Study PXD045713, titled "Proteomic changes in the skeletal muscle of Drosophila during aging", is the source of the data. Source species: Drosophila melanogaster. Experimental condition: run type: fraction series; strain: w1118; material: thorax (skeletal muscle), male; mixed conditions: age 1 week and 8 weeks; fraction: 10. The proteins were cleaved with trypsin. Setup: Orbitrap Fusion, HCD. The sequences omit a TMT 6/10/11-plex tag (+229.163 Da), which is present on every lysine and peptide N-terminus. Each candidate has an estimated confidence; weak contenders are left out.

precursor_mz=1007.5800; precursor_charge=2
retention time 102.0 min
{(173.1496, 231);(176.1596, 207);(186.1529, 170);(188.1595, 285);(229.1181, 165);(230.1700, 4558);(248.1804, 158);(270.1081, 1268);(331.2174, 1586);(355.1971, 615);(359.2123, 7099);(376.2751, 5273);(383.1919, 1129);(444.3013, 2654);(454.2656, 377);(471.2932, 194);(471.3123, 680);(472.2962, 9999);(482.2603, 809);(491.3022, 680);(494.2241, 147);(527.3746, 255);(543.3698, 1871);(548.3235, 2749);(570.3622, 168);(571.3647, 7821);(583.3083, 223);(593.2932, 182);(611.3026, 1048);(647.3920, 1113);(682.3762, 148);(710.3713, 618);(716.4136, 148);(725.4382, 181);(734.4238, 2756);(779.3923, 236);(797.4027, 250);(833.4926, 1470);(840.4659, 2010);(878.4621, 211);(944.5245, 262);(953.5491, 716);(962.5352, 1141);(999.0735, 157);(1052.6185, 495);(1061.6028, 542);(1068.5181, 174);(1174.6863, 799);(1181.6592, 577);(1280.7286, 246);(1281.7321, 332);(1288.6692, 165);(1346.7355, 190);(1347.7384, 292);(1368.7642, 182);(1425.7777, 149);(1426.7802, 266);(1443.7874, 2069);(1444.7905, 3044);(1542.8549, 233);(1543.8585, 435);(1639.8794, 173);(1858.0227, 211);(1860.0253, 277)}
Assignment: EIVPGDLVEVSVGDK (confidence 0.99)
Intensity explained: 91%
Backbone bonds with an ion: 14 of 14
From protein: Calcium-transporting ATPase sarcoplasmic/endoplasmic reticulum type (SERCA, P22700)
Identified fragments:
376.2751 y1 +K
491.3022 y2 +D
548.3235 y3 +G
647.3920 y4 +V
734.4238 y5 +S
833.4926 y6 +V
962.5352 y7 +E
1061.6028 y8 +V
1174.6863 y9 +L
1346.7355 y11 +GD
1443.7874 y12 +P
1542.8549 y13 +V
359.2123 b1 +E
472.2962 b2 +I
571.3647 b3 +V
725.4382 b5 +PG
840.4659 b6 +D
953.5491 b7 +L
1052.6185 b8 +V
1181.6592 b9 +E
1280.7286 b10 +V
716.4136 y5-H2O
944.5245 y7-H2O
1425.7777 y12-H2O
331.2174 a1
444.3013 a2
543.3698 a3
229.1181 int DL
270.1081 int PGD
383.1919 int PGDL
482.2603 int PGDLV
611.3026 int PGDLVE
230.1700 cleaved tag
1281.7321 b10 13C
1347.7384 y11 13C
1444.7905 y12 13C
1543.8585 y13 13C